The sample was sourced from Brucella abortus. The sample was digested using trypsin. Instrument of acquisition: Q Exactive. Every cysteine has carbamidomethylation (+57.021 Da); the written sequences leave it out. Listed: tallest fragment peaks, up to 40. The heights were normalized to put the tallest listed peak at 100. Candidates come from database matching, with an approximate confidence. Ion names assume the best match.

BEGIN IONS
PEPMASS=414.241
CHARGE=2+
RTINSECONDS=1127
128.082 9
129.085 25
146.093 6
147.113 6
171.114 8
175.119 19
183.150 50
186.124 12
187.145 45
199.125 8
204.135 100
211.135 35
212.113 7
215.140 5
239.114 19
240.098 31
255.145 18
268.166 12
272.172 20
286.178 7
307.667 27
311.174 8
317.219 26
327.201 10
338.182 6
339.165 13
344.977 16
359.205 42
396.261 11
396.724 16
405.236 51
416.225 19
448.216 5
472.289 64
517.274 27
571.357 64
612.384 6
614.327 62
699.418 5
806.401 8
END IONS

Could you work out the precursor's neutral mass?
That works out to 826.467 Da: (m/z − 1.00728) × 2.

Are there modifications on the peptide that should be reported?
None to report.

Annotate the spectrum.
y1 +R 175.119, y2 +P 272.172, y3 +S 359.205, y4 +L 472.289, y5 +V 571.357, y6 +Q 699.418, y2-NH3 255.145, b2-H2O 239.114, b2-NH3 240.098, b3-H2O 338.182, b3-NH3 339.165, p-H2O^2 405.236

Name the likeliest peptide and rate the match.
QQVLSPR
How sure: very strong

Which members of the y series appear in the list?
y1, y2, y3, y4, y5 and y6.

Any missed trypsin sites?
There are none.